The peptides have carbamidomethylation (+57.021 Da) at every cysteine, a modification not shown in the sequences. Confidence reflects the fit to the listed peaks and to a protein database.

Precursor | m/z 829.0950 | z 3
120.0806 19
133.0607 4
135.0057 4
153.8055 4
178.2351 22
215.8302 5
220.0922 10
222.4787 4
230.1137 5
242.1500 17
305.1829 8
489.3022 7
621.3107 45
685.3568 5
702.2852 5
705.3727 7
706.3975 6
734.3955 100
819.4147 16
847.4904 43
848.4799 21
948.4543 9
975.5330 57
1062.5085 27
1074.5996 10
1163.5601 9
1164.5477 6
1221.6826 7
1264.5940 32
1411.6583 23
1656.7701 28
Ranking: {"HLQQNLIQVFTTNENSEALSAK": "99%"}
Chemical formula: C107H173N31O37 | Precursor error: +0.9 ppm | Cleavages seen: 13 of 21 | Residues the ladder does not order: H1-N5, S16-E17, A18-L19, S20-K22
Assignments:
mz,ion
305.1829,y3+ +SAK
489.3022,y5+ +AL
705.3727,y7+ +SE
819.4147,y8+ +N
948.4543,y9+ +E
1062.5085,y10+ +N
1163.5601,y11+ +T
1264.5940,y12+ +T
1411.6583,y13+ +F
621.3107,b5+
734.3955,b6+ +L
847.4904,b7+ +I
975.5330,b8+ +Q
1074.5996,b9+ +V
1221.6826,b10+ +F
706.3975,a6+
242.1500,int. LQ
120.0806,Imm-F

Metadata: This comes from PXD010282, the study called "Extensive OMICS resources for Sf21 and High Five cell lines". Organisms in this study: Spodoptera frugiperda and Trichoplusia ni. Conditions of this sample: strain: High Five; material: cells; extract: tryptic peptides, high pH reversed-phase prefractionated; method: MaxQuant Andromeda peak list, HCD FTMS. Protein cleavage by trypsin. The peak lists were processed by MaxQuant, which moves fragments of known charge to their 1+ m/z.